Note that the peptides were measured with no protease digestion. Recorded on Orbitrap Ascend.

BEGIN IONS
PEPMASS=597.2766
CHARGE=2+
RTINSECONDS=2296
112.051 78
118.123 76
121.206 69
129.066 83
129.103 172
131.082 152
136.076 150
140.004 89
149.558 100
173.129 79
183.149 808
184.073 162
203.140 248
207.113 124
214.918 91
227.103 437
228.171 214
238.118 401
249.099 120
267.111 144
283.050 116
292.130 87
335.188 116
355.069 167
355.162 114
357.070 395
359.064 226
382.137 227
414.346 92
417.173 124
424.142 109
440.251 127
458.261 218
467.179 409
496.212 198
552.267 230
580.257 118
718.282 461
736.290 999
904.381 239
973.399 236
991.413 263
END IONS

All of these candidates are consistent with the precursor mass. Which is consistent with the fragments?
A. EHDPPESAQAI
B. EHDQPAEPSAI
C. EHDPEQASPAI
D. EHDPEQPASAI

Answer: D
Looking at matched b and y ions, we get 5 for A, 6 for B, 7 for C and 9 for D.

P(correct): 0.99
Interpreted peaks:
203.140: y2+
249.099: b2-H2O+
267.111: b2+
355.162: internal-PEQ
382.137: b3+
417.173: b7++
440.251: y5-H2O+
458.261: y5+
496.212: b9++
718.282: b6-H2O+
736.290: b6+
904.381: b8+
973.399: b9-H2O+
991.413: b9+